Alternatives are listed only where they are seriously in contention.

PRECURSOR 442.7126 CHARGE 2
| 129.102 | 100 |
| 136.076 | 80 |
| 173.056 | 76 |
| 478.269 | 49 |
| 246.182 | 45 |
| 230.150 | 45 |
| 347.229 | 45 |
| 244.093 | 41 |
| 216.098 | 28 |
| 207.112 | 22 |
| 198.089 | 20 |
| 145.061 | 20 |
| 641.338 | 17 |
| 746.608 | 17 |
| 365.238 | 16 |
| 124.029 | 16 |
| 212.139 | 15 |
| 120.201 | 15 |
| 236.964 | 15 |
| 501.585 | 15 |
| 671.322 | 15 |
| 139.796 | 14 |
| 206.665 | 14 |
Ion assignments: y2 +KV 246.18; y3 +T 347.23; y4 +M 478.27; y5 +Y 641.34; b2 +DG 173.06; b3 +A 244.09; a2 145.06; a3 216.10; internal-TK-H2O 212.14; internal-TK 230.15; imm Y 136.08
Sequences that fit:
  DGAYMTKV: 0.99
PTMs: none | Mass error: -0.3 ppm | Intensity explained: 62% | Bonds covered: 5 of 7 | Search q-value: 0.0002 | Stretches of unproven order: D1-G2, K7-V8

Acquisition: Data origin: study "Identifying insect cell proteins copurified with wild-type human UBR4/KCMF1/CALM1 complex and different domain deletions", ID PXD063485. Sample from Trichoplusia ni. Sample conditions: strain: High Five cells; material: purified recombinant human UBR4/KCMF1/CALM1 complex with copurified insect proteins; extract: HisTrap affinity and size-exclusion purification. The proteins had been digested by Asp-N. Peptides were fragmented with HCD and the spectra were recorded on Orbitrap Exploris 480.